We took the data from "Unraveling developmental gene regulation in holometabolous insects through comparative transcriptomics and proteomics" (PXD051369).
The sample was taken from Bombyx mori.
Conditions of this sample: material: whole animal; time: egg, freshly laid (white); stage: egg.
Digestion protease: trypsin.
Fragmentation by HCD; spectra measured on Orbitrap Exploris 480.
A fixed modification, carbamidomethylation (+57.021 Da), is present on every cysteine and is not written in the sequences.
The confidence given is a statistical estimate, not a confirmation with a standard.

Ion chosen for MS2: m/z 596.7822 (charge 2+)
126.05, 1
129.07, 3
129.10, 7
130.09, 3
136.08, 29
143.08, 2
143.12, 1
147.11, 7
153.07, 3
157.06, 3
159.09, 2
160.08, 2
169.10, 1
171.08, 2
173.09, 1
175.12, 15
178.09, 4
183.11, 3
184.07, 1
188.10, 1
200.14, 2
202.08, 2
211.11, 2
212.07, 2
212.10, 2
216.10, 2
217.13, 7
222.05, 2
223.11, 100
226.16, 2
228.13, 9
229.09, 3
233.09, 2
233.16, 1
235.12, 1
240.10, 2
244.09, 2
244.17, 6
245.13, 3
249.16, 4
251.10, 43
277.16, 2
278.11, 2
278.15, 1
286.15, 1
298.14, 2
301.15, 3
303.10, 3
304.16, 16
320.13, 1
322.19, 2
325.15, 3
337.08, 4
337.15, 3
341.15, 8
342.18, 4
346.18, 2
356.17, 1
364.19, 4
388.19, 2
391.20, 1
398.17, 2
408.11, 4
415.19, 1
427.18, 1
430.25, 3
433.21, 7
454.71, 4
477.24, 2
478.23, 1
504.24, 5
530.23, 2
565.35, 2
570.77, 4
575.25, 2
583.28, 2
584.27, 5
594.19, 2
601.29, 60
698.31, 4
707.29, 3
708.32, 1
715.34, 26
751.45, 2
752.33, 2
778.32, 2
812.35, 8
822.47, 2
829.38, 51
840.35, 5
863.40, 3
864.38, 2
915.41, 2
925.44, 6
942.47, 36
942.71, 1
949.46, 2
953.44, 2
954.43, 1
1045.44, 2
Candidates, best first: {"SYLNNPAEER": 0.99}
Modifications: none
Precursor error: -1.8 ppm
Intensity explained: 73%
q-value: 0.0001
Measured neutral mass: 1191.550 Da
Order not fixed by the main ion series: S1-Y2
Assigned peaks:
ion	m/z
Y immonium	136.08
internal PA	169.10
y1	175.12
internal LN-CO	200.14
internal NP	212.10
a2	223.11
internal LN	228.13
internal NN	229.09
b2-H2O	233.09
internal YL-CO	249.16
b2	251.10
internal YL	277.16
y2-H2O	286.15
internal PAE	298.14
y5++	301.15
y2	304.16
internal LNN	342.18
b3-H2O	346.18
b3	364.19
internal YLN	391.20
y7++	415.19
internal PAEE	427.18
y3	433.21
b4	478.23
y4	504.24
b5-NH3	575.25
y5-H2O	583.28
y5-NH3	584.27
y5	601.29
y6-NH3	698.31
y6	715.34
y7-NH3	812.35
y7	829.38
y8-NH3	925.44
y8	942.47